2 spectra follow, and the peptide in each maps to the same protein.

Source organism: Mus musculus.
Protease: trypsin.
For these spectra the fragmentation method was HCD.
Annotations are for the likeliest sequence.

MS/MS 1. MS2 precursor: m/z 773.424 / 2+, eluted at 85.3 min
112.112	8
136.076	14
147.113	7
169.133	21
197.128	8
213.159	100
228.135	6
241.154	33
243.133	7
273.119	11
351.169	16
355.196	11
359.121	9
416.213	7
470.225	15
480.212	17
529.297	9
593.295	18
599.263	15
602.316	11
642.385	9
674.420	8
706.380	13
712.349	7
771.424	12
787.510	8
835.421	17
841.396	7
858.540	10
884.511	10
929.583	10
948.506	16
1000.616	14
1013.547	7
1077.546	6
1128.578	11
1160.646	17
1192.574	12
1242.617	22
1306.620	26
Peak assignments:
y(6)	674.420
y(7) +L	787.510
y(8) +A	858.540
y(9) +A	929.583
y(10) +A	1000.616
y(11) +C[+57.0215]	1160.646
b(3) +SAN	273.119
b(6)-18	599.263
Matches:
* SANLC[+57.0215]AAALATILTR, high

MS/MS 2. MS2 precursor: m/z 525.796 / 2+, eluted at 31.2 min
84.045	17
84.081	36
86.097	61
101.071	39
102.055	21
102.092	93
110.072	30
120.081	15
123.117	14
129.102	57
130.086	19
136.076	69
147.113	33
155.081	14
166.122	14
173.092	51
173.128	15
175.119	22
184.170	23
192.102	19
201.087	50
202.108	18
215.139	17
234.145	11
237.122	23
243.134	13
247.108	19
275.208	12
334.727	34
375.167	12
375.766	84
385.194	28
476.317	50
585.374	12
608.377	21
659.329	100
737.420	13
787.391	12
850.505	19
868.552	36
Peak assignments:
y(1) +K	147.113
y(2) +K	275.208
y(5) +YGL	608.377
y(6) +E	737.420
y(7) +L	850.505
b(2) +AE	201.087
y(1)-18	129.102
y(1)-17	130.086
a(2)	173.092
Imm-E-18	84.045
Imm-K-17	84.081
Imm-L/I	86.097
Imm-E	102.055
Imm-Y	136.076
Matches:
* AELEYGLKK, high

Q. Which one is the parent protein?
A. Hexokinase HKDC1 (Hkdc1, Q91W97).

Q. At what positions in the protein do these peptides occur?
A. SANLCAAALATILTR (382-396), AELEYGLKK (493-501).

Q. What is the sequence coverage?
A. 24 of 915 residues, which is 3%.